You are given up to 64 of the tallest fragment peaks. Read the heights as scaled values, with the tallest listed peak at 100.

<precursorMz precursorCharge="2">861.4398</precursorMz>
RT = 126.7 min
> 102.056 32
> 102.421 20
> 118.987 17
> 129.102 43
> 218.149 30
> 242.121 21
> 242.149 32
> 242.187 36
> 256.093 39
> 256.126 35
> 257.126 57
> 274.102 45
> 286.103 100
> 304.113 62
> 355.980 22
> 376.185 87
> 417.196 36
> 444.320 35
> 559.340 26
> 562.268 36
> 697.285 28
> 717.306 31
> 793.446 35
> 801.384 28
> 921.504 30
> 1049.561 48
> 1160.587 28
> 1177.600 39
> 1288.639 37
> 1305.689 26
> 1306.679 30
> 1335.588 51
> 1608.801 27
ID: SSEIQQQQYADLLAK (99%)
Mods: none; Calculated monoisotopic mass: 1720.8632 Da; Error: +1.1 ppm; Cleavages seen: 9 of 14; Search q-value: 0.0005; Measured neutral mass: 1720.865 Da; Order taken from the database: S1-E3, Y9-A10, A14-K15
Assigned peaks:
y2 +AK 218.15
y4 +LL 444.32
y5 +D 559.34
y7 +YA 793.45
y8 +Q 921.50
y9 +Q 1049.56
y10 +Q 1177.60
y11 +Q 1305.69
b3 +SSE 304.11
b4 +I 417.20
b7 +QQQ 801.38
y1-18 129.10
y10-17 1160.59
y11-17 1288.64
b3-18 286.10
IQ internal 242.15
QQ internal 257.13
Imm-E 102.06

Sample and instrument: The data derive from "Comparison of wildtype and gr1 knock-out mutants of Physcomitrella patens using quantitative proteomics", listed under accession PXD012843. The sample analysed here came from Physcomitrium patens. Conditions of this sample: material: protonema; treatment: high light; time: 1 h; mixed genotypes: wild type background (plastid roGFP2 sensor line) and gr1 knockout. The proteins underwent trypsin digestion. Precursors were fragmented using HCD; instrument: Q Exactive.